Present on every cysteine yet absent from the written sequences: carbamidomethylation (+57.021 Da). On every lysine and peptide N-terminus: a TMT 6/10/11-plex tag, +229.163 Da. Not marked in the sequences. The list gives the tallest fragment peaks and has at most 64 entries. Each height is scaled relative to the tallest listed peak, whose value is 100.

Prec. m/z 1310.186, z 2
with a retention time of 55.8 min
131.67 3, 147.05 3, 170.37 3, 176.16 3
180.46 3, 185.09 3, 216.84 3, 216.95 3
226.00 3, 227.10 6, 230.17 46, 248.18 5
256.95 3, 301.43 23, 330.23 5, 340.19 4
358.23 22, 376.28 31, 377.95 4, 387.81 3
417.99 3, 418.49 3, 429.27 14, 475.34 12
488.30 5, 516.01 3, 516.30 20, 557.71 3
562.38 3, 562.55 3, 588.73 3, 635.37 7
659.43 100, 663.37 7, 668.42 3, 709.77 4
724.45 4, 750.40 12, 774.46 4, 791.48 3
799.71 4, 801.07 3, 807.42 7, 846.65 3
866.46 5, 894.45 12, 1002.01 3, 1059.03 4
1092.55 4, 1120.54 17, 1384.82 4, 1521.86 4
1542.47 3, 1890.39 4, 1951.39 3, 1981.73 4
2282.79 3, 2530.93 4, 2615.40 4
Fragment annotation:
m/z 376.28: y1 +K
m/z 475.34: y2 +V
m/z 562.38: y3 +S
m/z 659.43: y4 +P
m/z 774.46: y5 +D
m/z 358.23: b1 +Q
m/z 429.27: b2 +A
m/z 516.30: b3 +S
m/z 663.37: b4 +F
m/z 750.40: b5 +S
m/z 807.42: b6 +G
m/z 894.45: b7 +S
m/z 1120.54: b9 +PE
m/z 330.23: a1
m/z 488.30: a3
m/z 635.37: a4
m/z 866.46: a7
m/z 1092.55: a9
m/z 185.09: SP internal
m/z 227.10: PE internal
m/z 340.19: PEI internal
m/z 230.17: cleaved tag
Best candidate: QASFSGSPEIAQGEAGVDPSVK (firm)
Modified residues: only the fixed ones
Monoisotopic mass: 2618.3594 Da
Backbone bonds with an ion: 13 of 21
Observed mass: 2618.357 Da

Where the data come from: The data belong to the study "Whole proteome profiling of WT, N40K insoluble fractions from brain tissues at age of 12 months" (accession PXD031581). Organism: Mus musculus. Conditions of this sample: run type: fraction series; material: hippocampus; time: 12 months of age; extract: RIPA-insoluble fraction (8 M urea, 2% SDS); tmt mix: wild type and N40K transgenic; fraction: 34. Protein cleavage by trypsin. The measurements used Q Exactive HF as the mass spectrometer and HCD for fragmentation.